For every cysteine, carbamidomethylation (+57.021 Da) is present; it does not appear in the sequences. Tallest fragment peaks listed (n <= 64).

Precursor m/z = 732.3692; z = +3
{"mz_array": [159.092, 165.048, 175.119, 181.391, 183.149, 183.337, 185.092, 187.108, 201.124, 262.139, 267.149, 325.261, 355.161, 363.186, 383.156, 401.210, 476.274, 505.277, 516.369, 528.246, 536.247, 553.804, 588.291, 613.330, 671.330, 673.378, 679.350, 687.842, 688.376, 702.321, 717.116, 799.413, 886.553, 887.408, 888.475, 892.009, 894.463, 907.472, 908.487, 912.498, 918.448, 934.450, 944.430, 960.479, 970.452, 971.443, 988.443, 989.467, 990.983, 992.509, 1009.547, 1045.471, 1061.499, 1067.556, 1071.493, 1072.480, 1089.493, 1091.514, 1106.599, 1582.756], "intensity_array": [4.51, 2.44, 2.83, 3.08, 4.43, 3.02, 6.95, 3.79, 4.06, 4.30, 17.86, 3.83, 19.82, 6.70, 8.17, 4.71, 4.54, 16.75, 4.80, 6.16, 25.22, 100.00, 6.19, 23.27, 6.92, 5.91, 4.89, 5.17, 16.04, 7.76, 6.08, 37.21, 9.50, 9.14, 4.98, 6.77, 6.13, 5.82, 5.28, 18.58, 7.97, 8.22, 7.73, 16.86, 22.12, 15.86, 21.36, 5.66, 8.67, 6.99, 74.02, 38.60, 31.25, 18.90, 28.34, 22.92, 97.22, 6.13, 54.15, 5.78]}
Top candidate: [Gln->pyro-Glu]-QGDVYRQGTTPPIWHLTDK (prob. 0.99)
Elemental formula: C99H147N27O30 | Calculated monoisotopic mass: 2194.0807 Da | Protein match: Double-stranded RNA-specific adenosine deaminase (ADAR, P55265) | Position in protein: 340-358
Marked peaks: 159.092 imm W; 262.139 y2; 355.161 a4; 363.186 y3; 383.156 b4; 476.274 y4; 505.277 y8²⁺; 536.247 b10-H2O²⁺; 553.804 y9²⁺; 613.330 y5; 702.321 b6; 799.413 y6; 887.408 b8; 912.498 y7; 970.452 b9-H2O; 988.443 b9; 992.509 y8-NH3; 1009.547 y8; 1061.499 a10; 1071.493 b10-H2O; 1072.480 b10-NH3; 1089.493 b10; 1106.599 y9; 1582.756 b14

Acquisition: Derived from Homo sapiens. The sample: strain: U2OS; treatment: hydroxyurea; time: 2 h; extract: His10-SUMO-2 conjugate purification (denaturing). Digested with trypsin. Fragmentation was done with HCD.